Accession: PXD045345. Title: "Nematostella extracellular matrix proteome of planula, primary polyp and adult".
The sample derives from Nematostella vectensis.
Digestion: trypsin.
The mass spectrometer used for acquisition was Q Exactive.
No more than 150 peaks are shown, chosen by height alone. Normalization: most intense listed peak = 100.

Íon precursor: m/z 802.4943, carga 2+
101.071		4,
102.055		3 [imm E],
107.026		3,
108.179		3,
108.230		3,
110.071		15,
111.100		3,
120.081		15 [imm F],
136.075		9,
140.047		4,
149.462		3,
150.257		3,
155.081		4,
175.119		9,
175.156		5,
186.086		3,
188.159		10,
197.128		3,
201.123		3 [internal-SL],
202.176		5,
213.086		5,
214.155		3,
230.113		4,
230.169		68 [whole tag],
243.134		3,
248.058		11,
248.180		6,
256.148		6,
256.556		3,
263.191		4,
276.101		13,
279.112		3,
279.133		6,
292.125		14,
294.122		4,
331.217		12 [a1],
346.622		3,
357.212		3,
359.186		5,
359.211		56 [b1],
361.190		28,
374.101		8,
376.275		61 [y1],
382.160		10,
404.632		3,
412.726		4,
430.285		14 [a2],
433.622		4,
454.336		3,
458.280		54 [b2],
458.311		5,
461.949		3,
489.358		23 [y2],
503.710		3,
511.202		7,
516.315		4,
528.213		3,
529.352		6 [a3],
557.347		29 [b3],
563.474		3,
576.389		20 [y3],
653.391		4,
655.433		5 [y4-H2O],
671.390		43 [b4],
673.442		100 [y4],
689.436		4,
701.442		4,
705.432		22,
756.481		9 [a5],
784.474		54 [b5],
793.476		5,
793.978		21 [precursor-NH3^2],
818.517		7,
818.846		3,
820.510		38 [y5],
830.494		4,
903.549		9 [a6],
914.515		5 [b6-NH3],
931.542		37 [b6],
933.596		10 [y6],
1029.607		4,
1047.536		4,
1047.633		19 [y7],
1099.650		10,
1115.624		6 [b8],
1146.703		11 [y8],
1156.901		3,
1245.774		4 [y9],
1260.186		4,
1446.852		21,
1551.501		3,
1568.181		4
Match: [TMT6plex]-EVVNLFPSLK[TMT6plex]
ID confidence: secure, 99%
Modifications: a TMT 6/10/11-plex tag on the N-terminus and a TMT 6/10/11-plex tag on K10 | Chemical formula: C70[13C]8H128N14[15N]2O19 | Theoretical neutral mass: 1602.9751 Da | Matched intensity: 66% | Bond coverage: 9 of 9 | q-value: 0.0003 | Protein match: Agmatine deiminase (NEMVEDRAFT_v1g201408, A7RSD4) | Neutral mass: 1602.974 Da | Order not shown by the fragments: none